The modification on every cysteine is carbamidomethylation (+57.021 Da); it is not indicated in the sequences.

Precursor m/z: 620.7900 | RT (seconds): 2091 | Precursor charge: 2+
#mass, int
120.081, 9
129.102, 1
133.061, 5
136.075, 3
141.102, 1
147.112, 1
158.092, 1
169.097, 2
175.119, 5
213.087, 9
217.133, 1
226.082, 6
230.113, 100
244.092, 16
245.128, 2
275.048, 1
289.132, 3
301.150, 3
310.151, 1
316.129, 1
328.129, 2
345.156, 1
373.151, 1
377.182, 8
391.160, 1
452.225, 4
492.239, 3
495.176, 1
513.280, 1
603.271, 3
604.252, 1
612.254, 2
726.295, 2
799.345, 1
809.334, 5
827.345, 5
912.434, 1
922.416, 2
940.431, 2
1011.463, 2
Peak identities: 133.061 y1 | 230.113 y2 | 301.150 y3 | 452.225 b4 | 612.254 b5 | 726.295 b6 | 827.345 b7 | 940.431 b8 | 1011.463 b9 | 213.087 y2-NH3 | 809.334 b7-H2O | 922.416 b8-H2O | 799.345 a7 | 912.434 a8 | 141.102 int AP-CO | 169.097 int AP
Possible identities:
1) SNIHCNTIAPN - 0.99
Modifications: only the fixed ones; Calculated mass: 1239.5666 Da; Share of listed intensity explained: 66%; Bonds covered: 7 of 10; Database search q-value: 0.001; From protein: Peroxisomal multifunctional enzyme type 2 (HSD17B4, P51659); Protein's organism: Homo sapiens; Precursor neutral mass: 1239.565 Da; Termini: one end was not made by the enzyme

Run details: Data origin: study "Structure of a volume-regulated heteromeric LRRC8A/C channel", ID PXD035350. Organisms in this study: Homo sapiens and Mus musculus. Digestion enzyme: trypsin. Acquisition was done on Orbitrap Exploris 480.